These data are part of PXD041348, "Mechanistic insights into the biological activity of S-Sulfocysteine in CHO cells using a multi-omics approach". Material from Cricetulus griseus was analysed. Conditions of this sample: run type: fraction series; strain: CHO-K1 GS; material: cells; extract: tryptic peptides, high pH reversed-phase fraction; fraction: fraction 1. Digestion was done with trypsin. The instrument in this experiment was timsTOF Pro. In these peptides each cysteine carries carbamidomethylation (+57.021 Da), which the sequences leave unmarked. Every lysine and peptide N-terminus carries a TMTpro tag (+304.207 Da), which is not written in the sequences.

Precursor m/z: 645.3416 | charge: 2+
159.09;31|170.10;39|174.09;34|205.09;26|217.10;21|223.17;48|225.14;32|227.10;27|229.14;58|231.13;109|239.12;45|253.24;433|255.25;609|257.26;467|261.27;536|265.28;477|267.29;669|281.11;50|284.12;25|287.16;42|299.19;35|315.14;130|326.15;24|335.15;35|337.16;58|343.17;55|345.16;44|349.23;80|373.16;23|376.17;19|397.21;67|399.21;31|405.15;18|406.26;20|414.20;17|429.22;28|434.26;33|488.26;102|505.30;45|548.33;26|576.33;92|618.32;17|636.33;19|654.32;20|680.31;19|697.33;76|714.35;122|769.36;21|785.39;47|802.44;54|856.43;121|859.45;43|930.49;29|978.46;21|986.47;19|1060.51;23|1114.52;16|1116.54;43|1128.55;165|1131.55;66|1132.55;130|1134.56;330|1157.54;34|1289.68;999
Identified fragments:
ion	m/z
y3-NH3+	343.17
a1+	406.26
b1+	434.26
y5+	488.26
b2+	505.30
a3+	548.33
b3+	576.33
precursor-H2O++	636.33
y7-NH3+	697.33
y7+	714.35
y8+	785.39
y9+	856.43
b6+	859.45
b7+	930.49
precursor+	1289.68
Top candidate: EAAPEGAQGR (85%)
Modifications: only the fixed ones
Elemental formula: C47[13C]7H89N15[15N]2O19
Calculated mass: 1288.6696 Da
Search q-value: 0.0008
Measured neutral mass: 1288.669 Da